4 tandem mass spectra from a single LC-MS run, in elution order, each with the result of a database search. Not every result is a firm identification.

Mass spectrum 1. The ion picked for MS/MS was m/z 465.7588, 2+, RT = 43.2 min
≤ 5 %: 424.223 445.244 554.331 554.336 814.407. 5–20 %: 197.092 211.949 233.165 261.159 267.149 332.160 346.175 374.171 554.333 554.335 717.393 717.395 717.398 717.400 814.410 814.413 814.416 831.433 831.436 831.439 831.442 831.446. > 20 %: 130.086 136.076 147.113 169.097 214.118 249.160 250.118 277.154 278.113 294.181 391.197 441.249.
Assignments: 147.113: y1, 391.197: y3, 717.395: y6, 831.439: y7, 214.118: b2, 441.249: b4, 130.086: y1-NH3, 374.171: y3-NH3, 814.413: y7-NH3, 197.092: b2-NH3, 424.223: b4-NH3
Possible peptides:
- VNINVP(+15.99)MK, probability 45%
- VNINVPM(+15.99)K, probability 25%
- something else, probability 30%
Too few site-determining ions to place the modification firmly.

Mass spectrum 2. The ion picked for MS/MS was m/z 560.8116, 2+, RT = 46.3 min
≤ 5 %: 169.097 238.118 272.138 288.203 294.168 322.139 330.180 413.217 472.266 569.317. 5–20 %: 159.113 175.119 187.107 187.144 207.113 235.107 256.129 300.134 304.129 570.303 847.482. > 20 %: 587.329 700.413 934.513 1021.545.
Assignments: 175.119: y1, 288.203: y2, 587.329: y4, 294.168: y4²⁺, 700.413: y5, 847.482: y6, 934.513: y7, 1021.545: y8, 187.107: b2, 472.266: y3-H2O, 569.317: y4-H2O, 570.303: y4-NH3, 169.097: b2-H2O, 256.129: b3-H2O, 159.113: a2, 207.113: internal SF-CO, 235.107: internal SF, 272.138: internal PW(+15.99)-CO, 300.134: internal PW(+15.99), 304.129: internal SSF-H2O, 322.139: internal SSF, 413.217: internal LPW(+15.99)
Possible peptides:
- VSSFLPW(+15.99)IR, probability 50%
- VSSFLP(+15.99)WIR, probability 25%
- something else, probability 25%
Too few site-determining ions to place the modification firmly.

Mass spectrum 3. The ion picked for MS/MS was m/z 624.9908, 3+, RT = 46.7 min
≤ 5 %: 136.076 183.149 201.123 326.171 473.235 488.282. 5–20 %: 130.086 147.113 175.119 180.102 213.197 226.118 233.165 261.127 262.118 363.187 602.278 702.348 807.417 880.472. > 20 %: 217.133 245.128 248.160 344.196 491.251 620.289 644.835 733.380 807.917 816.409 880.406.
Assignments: 147.113: y1, 248.160: y2, 363.187: y3, 491.251: y4, 620.289: y5, 880.406: y7, 262.118: b2, 880.472: b7, 130.086: y1-NH3, 473.235: y4-H2O, 602.278: y5-H2O, 816.409: y7-CH4SO, 217.133: internal PF-CO, 245.128: internal PF, 261.127: internal LM(+15.99), 344.196: internal PFV
Possible peptides:
- FNKPFVFLM(+15.99)IEQN(+0.98)TK, probability 98%
Elemental formula: C88H133N19O24S
Explained intensity: 60%
Backbone bonds with an ion: 8 of 14

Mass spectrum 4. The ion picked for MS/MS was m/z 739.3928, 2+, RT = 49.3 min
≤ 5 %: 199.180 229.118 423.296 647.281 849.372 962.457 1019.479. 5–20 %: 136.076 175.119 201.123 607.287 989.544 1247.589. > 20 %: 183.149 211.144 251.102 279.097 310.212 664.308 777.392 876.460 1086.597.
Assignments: 175.119: y1, 607.287: y5, 664.308: y6, 777.392: y7, 876.460: y8, 989.544: y9, 1086.597: y10, 279.097: b2, 647.281: y6-NH3, 251.102: a2, 183.149: internal LP-CO, 211.144: internal LP, 310.212: internal PLV, 423.296: internal LPLV, 136.076: imm Y
Possible peptides:
- DYLPLVLGP(+15.99)TAM(+15.99)R, probability 70%
- something else, probability 30%

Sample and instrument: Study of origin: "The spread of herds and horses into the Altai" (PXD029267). Sample: Homo sapiens. Ancient human dental calculus from Bronze and Iron Age burials was analysed by shotgun proteomics to detect dietary (dairy) proteins and their animal sources over time. Samples span the Early Bronze Age to the Late Iron Age, and some individuals were extracted twice with different protocols. The sample: material: dental calculus (ancient). Digestion was done with trypsin. Data were collected on Q Exactive HF.